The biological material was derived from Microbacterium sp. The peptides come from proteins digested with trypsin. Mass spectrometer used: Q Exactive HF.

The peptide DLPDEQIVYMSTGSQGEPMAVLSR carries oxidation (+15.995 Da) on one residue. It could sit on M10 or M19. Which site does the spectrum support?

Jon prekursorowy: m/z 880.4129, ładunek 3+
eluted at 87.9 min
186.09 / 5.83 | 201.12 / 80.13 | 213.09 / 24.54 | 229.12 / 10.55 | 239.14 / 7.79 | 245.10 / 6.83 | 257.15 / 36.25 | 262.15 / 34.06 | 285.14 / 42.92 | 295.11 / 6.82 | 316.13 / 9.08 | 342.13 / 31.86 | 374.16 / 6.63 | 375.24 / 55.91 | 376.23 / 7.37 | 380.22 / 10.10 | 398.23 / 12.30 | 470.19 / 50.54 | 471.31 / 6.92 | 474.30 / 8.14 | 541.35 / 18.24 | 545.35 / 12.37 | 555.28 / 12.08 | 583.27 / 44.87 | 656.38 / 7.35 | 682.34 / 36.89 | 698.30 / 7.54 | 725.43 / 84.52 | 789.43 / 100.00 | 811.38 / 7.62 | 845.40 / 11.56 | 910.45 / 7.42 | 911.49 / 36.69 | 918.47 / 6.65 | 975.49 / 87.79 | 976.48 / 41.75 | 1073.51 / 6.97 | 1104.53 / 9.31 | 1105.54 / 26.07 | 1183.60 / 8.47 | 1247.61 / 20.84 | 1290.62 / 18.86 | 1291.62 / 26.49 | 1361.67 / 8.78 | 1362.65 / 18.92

y7 at 789.43, y9 at 975.49 and y12 at 1247.61: consistent with M19, not with M10. The modified site is M19, giving DLPDEQIVYMSTGSQGEPM[Oxidation]AVLSR.

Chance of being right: 99%
What each peak is:
* 789.43 = y7
* 975.49 = y9
* 725.43 = y7-CH4SO
* 201.12 = a2
* 375.24 = y3
* 470.19 = int PDEQ
* 583.27 = int PDEQI
* 682.34 = int PDEQIV
* 911.49 = y9-CH4SO
* 262.15 = y2
* 342.13 = int PDE
* 1247.61 = y12
* 229.12 = b2
* 316.13 = int PM[Oxidation]A
* 1183.60 = y12-CH4SO
* 474.30 = y4
* 811.38 = b7
* 698.30 = b6
* 910.45 = b8
* 1073.51 = b9
* 918.47 = y8